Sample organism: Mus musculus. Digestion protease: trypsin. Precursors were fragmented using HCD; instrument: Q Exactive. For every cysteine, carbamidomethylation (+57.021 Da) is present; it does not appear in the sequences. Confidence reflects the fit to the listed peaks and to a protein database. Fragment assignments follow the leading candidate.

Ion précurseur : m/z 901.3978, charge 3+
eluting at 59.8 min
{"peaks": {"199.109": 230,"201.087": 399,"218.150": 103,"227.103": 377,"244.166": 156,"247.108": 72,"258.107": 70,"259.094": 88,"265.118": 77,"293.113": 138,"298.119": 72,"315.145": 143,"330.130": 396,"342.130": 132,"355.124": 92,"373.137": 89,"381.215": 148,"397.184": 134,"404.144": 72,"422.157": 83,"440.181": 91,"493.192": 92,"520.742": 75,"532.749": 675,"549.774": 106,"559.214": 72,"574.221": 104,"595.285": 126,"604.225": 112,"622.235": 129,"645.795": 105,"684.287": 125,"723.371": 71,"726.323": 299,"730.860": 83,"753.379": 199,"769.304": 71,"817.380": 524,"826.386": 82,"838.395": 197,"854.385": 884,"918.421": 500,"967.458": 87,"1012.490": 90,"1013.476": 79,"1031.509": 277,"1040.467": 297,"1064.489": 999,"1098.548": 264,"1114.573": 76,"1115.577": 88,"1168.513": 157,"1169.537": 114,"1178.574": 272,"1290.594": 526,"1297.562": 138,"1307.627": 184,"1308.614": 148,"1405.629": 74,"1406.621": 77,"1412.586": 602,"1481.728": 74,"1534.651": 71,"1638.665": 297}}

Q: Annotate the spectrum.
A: 218.150 (y2 +AK), 381.215 (y3 +Y), 723.371 (y6 +ENV), 838.395 (y7 +D), 1064.489 (y9 +PE), 532.749 (y9++), 1290.594 (y11 +PE), 645.795 (y11++), 1405.629 (y12 +D), 1534.651 (y13 +E), 397.184 (b3 +(pyro)-QRE), 595.285 (b5 +PT), 726.323 (b6 +M), 854.385 (b7 +Q), 1040.467 (b8 +W), 520.742 (b8++), 1168.513 (b9 +Q), 1297.562 (b10 +E), 1412.586 (b11 +D), 1638.665 (b13 +PE), 826.386 (a7), 199.109 (int(PT)), 227.103 (int(EP)), 258.107 (int(QE)), 315.145 (int(QW)), 342.130 (int(EDP)), 355.124 (int(QED-H2O)), 373.137 (int(QED)), 559.214 (int(WQED)), 684.287 (int(PEDENV)), 1406.621 (y12 isotope)

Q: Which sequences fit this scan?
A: {"(pyro)-QREPTMQWQEDPEPEDENVYAK": 0.99}

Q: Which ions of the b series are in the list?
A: b3, b5, b6, b7, b8, b9, b10, b11 and b13.

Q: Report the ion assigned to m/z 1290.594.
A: The peak at m/z 1290.594 comes from y11, that is, the last 11 residues (PEPEDENVYAK), charge 1+.

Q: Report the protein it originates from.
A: NADH dehydrogenase [ubiquinone] 1 beta subcomplex subunit 11, mitochondrial (Ndufb11, O09111), residues 46 to 67.